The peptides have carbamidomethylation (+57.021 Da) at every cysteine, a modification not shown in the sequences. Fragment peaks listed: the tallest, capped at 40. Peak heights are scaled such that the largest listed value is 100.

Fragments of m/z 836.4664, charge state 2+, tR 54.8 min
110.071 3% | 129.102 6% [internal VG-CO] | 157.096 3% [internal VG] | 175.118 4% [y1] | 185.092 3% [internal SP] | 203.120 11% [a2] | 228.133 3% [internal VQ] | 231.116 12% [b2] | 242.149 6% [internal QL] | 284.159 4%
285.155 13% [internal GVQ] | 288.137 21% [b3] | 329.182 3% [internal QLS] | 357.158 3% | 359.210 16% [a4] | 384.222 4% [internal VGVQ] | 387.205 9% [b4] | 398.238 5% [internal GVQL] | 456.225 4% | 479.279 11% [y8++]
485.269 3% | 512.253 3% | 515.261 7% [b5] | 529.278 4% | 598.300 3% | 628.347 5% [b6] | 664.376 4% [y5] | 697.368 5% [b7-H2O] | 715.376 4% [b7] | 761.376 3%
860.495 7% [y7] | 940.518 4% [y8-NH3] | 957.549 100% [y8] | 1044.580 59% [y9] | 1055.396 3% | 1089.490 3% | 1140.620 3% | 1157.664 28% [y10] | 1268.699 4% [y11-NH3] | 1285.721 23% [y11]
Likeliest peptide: MVGVQLSPPVTFQLR - 0.99
Mods: none
Formula: C76H126N20O20S
Calculated monoisotopic mass: 1670.9178 Da
Precursor mass error: +0.3 ppm
Share of listed intensity explained: 91%
Organism: Homo sapiens
Neutral mass: 1670.918 Da
Residues whose order the peaks leave open: M1-V2, P9-V10, T11-L14

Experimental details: Sample origin: Homo sapiens. Note that fragmentation was by HCD.